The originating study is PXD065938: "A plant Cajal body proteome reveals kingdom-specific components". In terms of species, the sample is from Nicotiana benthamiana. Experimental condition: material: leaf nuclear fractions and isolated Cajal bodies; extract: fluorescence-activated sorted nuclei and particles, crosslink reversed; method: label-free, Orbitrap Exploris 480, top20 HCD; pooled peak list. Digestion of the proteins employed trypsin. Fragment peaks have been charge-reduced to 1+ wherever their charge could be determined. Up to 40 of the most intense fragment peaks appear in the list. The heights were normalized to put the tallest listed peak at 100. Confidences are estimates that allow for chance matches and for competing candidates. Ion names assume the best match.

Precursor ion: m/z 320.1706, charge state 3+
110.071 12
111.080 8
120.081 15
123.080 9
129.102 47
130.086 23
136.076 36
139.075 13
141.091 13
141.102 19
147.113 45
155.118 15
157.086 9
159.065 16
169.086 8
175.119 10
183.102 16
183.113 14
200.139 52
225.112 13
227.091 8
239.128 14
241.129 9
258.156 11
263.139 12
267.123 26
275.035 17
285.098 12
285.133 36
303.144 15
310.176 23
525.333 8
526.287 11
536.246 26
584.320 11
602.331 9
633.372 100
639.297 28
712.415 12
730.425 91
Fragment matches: y1 at 147.11, y2 at 310.18, b2 at 258.16, b4 at 536.25, y1-H2O at 129.10, y1-NH3 at 130.09, b2-NH3 at 241.13, Y immonium at 136.08
Top candidate: TRYDIYK (confidence 99%)
PTMs: none
Formula: C44H67N11O13
Calculated monoisotopic mass: 957.4920 Da
Mass error: -2.1 ppm
Explained intensity: 25%
Bond coverage: 4 of 6
Residues the ladder does not order: T1-R2, Y3-D4